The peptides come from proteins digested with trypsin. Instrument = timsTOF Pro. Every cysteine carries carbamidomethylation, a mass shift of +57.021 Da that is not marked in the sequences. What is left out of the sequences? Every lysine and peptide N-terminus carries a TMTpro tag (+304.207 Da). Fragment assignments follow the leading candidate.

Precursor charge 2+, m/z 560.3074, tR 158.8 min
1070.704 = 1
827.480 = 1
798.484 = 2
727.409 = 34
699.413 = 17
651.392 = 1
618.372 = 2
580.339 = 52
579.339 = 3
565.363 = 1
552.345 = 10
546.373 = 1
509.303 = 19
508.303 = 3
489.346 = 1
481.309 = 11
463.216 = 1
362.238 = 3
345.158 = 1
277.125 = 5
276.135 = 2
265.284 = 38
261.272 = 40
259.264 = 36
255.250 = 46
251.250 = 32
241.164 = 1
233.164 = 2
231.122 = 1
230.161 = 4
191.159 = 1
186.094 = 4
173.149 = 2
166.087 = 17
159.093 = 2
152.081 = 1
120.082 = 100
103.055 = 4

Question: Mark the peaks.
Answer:
120.082 → imm F
166.087 → y1
276.135 → y2-H2O
362.238 → b1
481.309 → a2
509.303 → b2
552.345 → a3
580.339 → b3
699.413 → a4
727.409 → b4

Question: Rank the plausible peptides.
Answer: GFAFVQF [probable, 95%]

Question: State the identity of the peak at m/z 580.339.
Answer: The signal at m/z 580.339 corresponds to b3, namely the first 3 residues (GFA), charge 1+.

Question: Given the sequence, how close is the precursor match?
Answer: Calculation gives m/z 560.3115, hence an error of -7.4 ppm.